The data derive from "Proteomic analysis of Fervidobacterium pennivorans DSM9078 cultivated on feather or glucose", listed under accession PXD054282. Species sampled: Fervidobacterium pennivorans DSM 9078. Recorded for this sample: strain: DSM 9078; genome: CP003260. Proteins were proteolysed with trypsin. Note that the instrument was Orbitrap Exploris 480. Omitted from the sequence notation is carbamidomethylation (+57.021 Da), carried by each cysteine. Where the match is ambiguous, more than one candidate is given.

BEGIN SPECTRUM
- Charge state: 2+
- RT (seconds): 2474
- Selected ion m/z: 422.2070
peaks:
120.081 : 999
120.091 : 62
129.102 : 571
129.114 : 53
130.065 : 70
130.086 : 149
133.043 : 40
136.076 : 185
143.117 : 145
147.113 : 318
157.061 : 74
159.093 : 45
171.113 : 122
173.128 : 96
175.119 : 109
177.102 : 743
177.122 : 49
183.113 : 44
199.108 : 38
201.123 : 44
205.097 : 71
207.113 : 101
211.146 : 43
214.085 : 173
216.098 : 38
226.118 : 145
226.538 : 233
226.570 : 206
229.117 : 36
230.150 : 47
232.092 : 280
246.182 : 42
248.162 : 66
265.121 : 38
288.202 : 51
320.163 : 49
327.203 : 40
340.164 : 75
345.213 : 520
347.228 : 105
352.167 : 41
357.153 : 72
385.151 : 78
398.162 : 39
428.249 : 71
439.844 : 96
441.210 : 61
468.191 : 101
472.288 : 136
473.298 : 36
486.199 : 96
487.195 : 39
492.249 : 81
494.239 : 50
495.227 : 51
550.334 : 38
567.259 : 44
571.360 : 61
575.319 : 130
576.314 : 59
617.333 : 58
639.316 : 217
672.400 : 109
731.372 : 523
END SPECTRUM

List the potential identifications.
GFFM[Oxidation]PTK, firm, 99%

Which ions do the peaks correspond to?
147.113 is y1, 248.162 is y2, 345.213 is y3, 492.249 is y4, 639.316 is y5, 320.163 is y5(2+), 205.097 is b2, 352.167 is b3, 129.102 is y1-H2O, 130.086 is y1-NH3, 230.150 is y2-H2O, 327.203 is y3-H2O, 428.249 is y4-CH4SO, 575.319 is y5-CH4SO, 177.102 is a2, 120.081 is imm. F

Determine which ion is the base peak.
m/z 120.081 is due to imm. F, that is, the immonium ion of phenylalanine.

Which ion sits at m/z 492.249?
m/z 492.249, ion y4, the last 4 residues (MPTK), charge 1+.

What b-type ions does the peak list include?
b2 and b3.

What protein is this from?
Alcohol dehydrogenase, class IV (Ferpe_1132, H9UCJ0), residues 2 to 8.